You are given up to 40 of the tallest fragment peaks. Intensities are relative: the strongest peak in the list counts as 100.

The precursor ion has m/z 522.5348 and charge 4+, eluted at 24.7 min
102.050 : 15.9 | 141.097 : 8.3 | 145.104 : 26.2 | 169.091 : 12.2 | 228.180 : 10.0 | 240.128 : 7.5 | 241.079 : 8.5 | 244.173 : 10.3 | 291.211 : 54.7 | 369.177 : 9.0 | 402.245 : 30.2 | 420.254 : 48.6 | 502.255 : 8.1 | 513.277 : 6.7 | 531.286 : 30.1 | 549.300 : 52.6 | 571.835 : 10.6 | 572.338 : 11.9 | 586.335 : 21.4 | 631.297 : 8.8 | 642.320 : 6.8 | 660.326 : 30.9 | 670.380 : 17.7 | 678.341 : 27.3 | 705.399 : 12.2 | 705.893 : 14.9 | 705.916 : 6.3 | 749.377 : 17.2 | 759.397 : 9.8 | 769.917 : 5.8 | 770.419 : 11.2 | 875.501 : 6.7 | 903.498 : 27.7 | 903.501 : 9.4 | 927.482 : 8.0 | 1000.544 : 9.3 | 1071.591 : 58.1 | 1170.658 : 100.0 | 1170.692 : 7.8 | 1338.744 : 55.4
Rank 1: [+144.1021]-VEEEK[+144.1021]PAVPAAEEEK[+144.1021], 0.99
Molecular formula: C83[13C]9H151N20[15N]3O31 | Matched intensity: 70% | Bond coverage: 12 of 14 | Measured neutral mass: 2086.110 Da
Peak assignments: 291.211 -> y1, 420.254 -> y2, 549.300 -> y3, 678.341 -> y4, 749.377 -> y5, 244.173 -> b1, 502.255 -> b3, 631.297 -> b4, 903.501 -> b5, 1000.544 -> b6, 1071.591 -> b7, 1170.658 -> b8, 1338.744 -> b10, 705.399 -> b11(2+), 769.917 -> b12(2+), 402.245 -> y2-H2O, 531.286 -> y3-H2O, 660.326 -> y4-H2O, 875.501 -> a5, 369.177 -> int PAAE

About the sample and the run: Species: Arabidopsis thaliana. Root membrane proteins were digested with trypsin, labelled with iTRAQ 4-plex and fractionated by SCX. LC-MS/MS ran on a Waters Q-TOF Premier (replicate 1) or an AB SCIEX TripleTOF 5600 (replicates 2 and 3). Experimental condition: material: root; fraction: SCX fraction 48. Enzymatic digestion was performed using trypsin. Source instrument: TripleTOF 5600.